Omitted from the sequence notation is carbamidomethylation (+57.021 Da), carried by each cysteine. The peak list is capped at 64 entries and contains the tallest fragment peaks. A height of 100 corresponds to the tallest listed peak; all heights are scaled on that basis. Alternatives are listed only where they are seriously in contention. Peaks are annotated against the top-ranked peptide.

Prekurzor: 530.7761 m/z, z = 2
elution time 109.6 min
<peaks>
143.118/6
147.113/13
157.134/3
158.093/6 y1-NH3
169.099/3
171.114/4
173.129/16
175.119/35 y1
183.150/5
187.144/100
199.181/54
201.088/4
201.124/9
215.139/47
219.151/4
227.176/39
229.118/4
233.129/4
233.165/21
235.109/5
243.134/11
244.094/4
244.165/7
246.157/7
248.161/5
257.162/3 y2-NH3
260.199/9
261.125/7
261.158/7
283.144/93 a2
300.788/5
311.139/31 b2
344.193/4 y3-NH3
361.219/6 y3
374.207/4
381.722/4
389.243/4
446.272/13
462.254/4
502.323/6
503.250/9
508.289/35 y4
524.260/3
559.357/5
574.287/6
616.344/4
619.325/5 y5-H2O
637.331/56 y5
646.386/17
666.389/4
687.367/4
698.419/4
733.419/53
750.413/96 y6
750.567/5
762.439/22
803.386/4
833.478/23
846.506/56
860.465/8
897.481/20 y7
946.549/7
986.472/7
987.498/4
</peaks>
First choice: YFIEFSVR
Confidence: secure, 99%
Mods: none
Chemical formula: C52H73N11O13
Cleavages seen: 6 of 7
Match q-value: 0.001
Residues whose order the peaks leave open: S6-V7

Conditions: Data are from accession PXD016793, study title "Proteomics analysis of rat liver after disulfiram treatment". Taxonomy: Rattus norvegicus. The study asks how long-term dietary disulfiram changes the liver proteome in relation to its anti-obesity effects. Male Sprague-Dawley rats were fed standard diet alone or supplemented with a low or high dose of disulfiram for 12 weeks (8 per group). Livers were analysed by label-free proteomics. Recorded for this sample: strain: Sprague-Dawley; material: liver; treatment: disulfiram; dose: 100 mg/kg body weight; medium: standard diet; time: 12 weeks. Protease for the digest: trypsin. Precursors were fragmented using HCD; instrument: Q Exactive.